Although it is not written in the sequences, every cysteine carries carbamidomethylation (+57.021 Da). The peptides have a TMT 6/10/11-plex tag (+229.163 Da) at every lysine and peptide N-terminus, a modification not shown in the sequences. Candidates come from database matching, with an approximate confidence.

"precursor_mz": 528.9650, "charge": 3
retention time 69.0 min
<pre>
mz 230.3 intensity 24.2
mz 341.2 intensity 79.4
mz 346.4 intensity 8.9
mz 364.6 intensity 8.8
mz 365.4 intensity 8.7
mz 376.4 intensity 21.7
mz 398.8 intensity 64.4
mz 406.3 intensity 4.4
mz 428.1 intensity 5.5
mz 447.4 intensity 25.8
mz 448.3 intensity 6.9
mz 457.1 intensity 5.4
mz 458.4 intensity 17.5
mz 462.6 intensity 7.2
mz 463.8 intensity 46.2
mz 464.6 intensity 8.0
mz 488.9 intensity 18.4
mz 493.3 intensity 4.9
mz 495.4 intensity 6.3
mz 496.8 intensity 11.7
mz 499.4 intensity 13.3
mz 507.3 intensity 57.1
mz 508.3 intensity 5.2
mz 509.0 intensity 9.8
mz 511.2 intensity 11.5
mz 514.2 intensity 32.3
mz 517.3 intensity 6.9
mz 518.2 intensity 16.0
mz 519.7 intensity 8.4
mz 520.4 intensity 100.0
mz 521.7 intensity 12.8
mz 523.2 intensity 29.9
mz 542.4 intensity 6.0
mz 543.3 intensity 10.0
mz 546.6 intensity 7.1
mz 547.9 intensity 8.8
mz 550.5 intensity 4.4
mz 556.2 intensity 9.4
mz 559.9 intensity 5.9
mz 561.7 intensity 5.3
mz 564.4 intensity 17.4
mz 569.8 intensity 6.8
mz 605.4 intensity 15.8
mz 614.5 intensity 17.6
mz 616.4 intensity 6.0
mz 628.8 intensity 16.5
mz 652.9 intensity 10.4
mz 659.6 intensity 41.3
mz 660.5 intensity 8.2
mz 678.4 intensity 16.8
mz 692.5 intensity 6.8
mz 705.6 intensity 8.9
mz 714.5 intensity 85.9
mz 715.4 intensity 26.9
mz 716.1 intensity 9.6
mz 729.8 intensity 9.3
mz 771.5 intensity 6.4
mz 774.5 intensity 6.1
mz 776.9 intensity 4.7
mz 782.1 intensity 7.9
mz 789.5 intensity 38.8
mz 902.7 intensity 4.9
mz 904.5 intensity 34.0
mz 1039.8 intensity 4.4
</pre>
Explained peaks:
y1: 376.4
y2: 447.4
y3: 546.6
y4: 659.6
y5++: 398.8
y7++: 514.2
y8++: 564.4
y9++: 628.8
b2: 458.4
b5: 789.5
b7++: 520.4
b8++: 569.8
b9++: 605.4
b5-H2O: 771.5
precursor-H2O+++: 523.2
y2 iso1: 448.3
Potential peptides: {"VETTEDLVAK with a sodium ion in place of a proton (+21.982 Da); the site is not settled": "good"}
Protein match: Electron transfer flavoprotein subunit beta (Etfb, Q9DCW4) | Position in protein: 239-248 | Observed mass: 1583.873 Da

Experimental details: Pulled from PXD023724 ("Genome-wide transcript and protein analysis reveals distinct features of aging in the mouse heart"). Sample origin: Mus musculus. The sample: strain: Diversity Outbred; material: heart; mixed in run: 10 mice of ages 6, 12 and 18 months, both sexes. The protein sample was treated with trypsin for digestion. Spectra from Orbitrap Fusion, fragmentation method CID. Fragment m/z values are accurate only to about 0.5.